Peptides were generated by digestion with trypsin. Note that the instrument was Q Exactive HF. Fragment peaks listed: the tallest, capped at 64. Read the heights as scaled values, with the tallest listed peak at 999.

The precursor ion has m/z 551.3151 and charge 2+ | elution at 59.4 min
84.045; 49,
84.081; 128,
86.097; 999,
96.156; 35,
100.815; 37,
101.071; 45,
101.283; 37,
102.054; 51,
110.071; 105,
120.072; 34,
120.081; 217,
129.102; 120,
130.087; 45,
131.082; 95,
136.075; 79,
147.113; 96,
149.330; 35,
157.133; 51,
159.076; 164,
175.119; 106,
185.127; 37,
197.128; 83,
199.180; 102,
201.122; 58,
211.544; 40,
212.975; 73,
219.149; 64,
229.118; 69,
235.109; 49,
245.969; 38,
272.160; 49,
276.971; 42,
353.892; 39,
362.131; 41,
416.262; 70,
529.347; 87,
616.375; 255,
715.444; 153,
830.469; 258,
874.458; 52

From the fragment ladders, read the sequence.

Given a precursor m/z of 551.3151 and a charge of 2+, the neutral mass equals 1100.616 Da.

y ladder as read from the C-terminus, with water plus a proton (19.018) as the base:
y1 175.119: +156.101 = R
y3 416.262: +241.143 = a gap, perhaps L/I + Q
y4 529.347: +113.085 = L/I
y5 616.375: +87.028 = S
y6 715.444: +99.069 = V
y7 830.469: +115.025 = D
Delta (MH+ - last y): 271.15 = unidentified residues

In the b series, reading runs from the N-terminus and begins at a proton (1.007):
b2 159.076: +158.069 = a gap, perhaps A + S, or G + T
b3 272.160: +113.084 = L/I

Partial sequence: <gap 158.069>LDVSL<gap 241.143>R. Read L as L or I.

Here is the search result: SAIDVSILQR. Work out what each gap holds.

158.069: SA, 158.069 by calculation
241.143: LQ, 241.143 by calculation
Total: 1100.619 Da calculated, 1100.616 Da from the precursor.

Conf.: almost certain
Fragment matches: 86.097: immonium L/I | 830.469: y7 | 616.375: y5 | 159.076: b2 | 715.444: y6 | 175.119: y1 | 131.082: a2 | 529.347: y4 | 416.262: y3 | 229.118: internal-ID | 201.122: internal-SI | 157.133: internal-AI-CO | 84.045: immonium Q-NH3 | 272.160: b3 | 101.071: immonium Q | 185.127: internal-AI